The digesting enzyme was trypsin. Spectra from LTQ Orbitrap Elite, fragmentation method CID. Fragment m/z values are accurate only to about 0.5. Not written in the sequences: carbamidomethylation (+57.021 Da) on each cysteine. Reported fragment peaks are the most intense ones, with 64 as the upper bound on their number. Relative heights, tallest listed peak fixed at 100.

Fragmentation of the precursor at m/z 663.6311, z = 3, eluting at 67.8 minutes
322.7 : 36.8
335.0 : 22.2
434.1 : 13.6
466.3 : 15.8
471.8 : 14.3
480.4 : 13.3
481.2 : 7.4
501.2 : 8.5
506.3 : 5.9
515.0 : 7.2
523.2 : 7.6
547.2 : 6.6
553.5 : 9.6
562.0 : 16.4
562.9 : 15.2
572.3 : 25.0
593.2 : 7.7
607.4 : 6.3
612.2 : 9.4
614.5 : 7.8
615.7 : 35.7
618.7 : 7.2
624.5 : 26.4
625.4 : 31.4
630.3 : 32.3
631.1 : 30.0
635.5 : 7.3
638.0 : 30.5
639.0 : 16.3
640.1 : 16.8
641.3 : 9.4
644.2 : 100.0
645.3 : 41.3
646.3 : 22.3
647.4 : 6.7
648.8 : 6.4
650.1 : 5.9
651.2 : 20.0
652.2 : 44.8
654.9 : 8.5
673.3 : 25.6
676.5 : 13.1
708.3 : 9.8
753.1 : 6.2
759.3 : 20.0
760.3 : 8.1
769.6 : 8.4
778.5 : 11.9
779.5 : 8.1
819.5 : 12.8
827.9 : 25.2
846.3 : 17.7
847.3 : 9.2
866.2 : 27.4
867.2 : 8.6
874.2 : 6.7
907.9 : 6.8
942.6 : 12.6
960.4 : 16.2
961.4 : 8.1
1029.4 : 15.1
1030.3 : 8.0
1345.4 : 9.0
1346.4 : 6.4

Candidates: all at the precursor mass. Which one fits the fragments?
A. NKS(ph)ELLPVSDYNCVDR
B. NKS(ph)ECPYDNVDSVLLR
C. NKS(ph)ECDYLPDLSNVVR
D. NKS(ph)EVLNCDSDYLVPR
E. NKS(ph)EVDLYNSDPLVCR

E fits best. Matched b and y ions stand at 6 for A, 6 for B, 6 for C, 8 for D and 25 for E.

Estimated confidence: secure
Assignments:
335.0 → y2
434.1 → y3
547.2 → y4
644.2 → y5
322.7 → y5++
759.3 → y6
846.3 → y7
960.4 → y8
618.7 → y10++
676.5 → y11++
638.0 → b5
753.1 → b6
866.2 → b7
1029.4 → b8
515.0 → b8++
572.3 → b9++
615.7 → b10++
1345.4 → b11
673.3 → b11++
778.5 → b13++
827.9 → b14++
907.9 → b15++
471.8 → y8-H2O++
593.2 → y15-H3PO4+++
466.3 → b8-H3PO4++
506.3 → b8-H2O++
523.2 → b9-H3PO4++
639.0 → b5 isotope
645.3 → y5 isotope
760.3 → y6 isotope
847.3 → y7 isotope
867.2 → b7 isotope
961.4 → y8 isotope
1030.3 → b8 isotope
1346.4 → b11 isotope